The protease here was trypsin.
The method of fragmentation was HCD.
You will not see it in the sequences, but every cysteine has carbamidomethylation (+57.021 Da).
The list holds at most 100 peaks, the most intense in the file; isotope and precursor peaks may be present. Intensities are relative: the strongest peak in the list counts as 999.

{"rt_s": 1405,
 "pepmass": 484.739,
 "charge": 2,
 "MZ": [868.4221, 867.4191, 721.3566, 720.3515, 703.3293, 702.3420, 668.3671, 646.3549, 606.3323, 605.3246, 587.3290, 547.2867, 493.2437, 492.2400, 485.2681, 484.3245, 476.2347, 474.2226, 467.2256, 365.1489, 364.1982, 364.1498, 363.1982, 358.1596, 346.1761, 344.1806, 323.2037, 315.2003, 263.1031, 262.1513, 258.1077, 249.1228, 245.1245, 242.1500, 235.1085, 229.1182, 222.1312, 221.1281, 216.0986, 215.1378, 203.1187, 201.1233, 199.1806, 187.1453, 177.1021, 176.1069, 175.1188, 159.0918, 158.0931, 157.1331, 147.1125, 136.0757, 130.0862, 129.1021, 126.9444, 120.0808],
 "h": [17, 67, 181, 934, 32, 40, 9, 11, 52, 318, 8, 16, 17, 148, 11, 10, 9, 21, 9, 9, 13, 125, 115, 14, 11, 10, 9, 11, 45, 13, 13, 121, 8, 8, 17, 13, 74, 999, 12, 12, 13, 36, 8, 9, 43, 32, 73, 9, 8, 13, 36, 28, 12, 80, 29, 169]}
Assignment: TFDLETSR
Assignment confidence: high, 99%
Alternative assignments: nothing close
Mods: none | Molecular formula: C41H65N11O16 | Calculated mass: 967.4611 Da | Cleavages seen: 7 of 7 | Stretches of unproven order: none
Ions assigned:
* 120.0808 = imm F
* 158.0931 = y(1)-NH3
* 175.1188 = y(1)
* 201.1233 = int(DL-CO)
* 221.1281 = a(2)
* 222.1312 = a(2) iso1
* 229.1182 = int(DL)
* 235.1085 = int(FD-CO)
* 245.1245 = y(2)-NH3
* 249.1228 = b(2)
* 262.1513 = y(2)
* 263.1031 = int(FD)
* 344.1806 = int(LET)
* 358.1596 = int(DLE)
* 363.1982 = y(3)
* 364.1498 = b(3)
* 364.1982 = y(3) iso1
* 492.2400 = y(4)
* 493.2437 = y(4) iso1
* 605.3246 = y(5)
* 606.3323 = y(5) iso1
* 702.3420 = y(6)-H2O
* 703.3293 = y(6)-NH3
* 720.3515 = y(6)
* 721.3566 = y(6) iso1
* 867.4191 = y(7)
* 868.4221 = y(7) iso1